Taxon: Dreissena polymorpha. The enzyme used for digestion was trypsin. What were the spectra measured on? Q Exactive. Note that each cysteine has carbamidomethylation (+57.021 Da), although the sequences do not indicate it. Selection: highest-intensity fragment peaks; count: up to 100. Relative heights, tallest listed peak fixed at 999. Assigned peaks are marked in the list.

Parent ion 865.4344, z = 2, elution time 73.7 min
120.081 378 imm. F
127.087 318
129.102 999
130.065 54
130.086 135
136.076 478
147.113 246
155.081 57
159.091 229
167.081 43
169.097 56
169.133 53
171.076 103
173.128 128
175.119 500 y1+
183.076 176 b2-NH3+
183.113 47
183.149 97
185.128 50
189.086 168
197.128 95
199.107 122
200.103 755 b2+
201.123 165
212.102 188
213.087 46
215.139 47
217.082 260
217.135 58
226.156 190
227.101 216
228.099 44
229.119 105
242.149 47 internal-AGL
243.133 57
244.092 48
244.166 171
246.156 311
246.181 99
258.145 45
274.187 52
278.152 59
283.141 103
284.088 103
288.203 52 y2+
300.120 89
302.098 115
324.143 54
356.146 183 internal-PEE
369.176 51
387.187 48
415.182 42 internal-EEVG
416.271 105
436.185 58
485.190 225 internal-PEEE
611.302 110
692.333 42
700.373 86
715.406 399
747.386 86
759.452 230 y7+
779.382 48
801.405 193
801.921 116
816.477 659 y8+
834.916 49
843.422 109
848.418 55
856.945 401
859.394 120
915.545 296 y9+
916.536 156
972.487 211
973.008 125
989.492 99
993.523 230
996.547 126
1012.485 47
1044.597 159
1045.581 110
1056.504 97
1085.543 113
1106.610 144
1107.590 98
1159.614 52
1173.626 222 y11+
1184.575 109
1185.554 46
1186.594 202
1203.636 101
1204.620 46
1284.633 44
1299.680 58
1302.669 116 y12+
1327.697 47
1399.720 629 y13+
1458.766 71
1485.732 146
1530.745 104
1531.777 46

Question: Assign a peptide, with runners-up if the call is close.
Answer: AQMPEEEVGPFVAGLR (very high)

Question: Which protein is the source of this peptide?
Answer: Methylglutaconyl-CoA hydratase, mitochondrial (DPMN_129777, A0A9D4H6G6), residues 106 to 121.